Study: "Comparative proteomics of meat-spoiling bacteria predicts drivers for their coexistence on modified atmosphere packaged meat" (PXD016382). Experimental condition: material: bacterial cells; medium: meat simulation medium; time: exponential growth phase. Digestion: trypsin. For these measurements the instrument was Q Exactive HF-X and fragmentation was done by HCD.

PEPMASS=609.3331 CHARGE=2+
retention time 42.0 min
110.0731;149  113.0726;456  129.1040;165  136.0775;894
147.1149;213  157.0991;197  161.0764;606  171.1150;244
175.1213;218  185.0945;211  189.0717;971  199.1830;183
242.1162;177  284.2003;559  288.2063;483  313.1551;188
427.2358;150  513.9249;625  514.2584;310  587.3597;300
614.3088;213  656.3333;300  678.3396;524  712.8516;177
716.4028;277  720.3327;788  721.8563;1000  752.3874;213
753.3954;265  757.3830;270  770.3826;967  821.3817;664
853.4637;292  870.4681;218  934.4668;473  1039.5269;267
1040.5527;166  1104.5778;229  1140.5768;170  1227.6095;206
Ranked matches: {"IGIITPM(+15.99)AEEK": 0.99}
PTMs: oxidation on M7
Formula: C53H92N12O18S
Calculated monoisotopic mass: 1216.6373 Da
Cleavages seen: 6 of 10
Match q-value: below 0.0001
Peak assignments:
y1: 147.1149
y6: 720.3327
y7: 821.3817
y8: 934.4668
y10: 1104.5778
b2: 171.1150
b3: 284.2003
y1-H2O: 129.1040
y6-CH4SO: 656.3333
y7-CH4SO: 757.3830
y8-CH4SO: 870.4681
Apparently also in the isolation window: GMVPSGASTGEHEAVELR/3 at m/z 609.64, with y1 175.1213, b2 189.0717, y2 288.2063, y5 587.3597, y6 716.4028, y7 853.4637, y9 1039.5269, y10 1140.5768, y11 1227.6095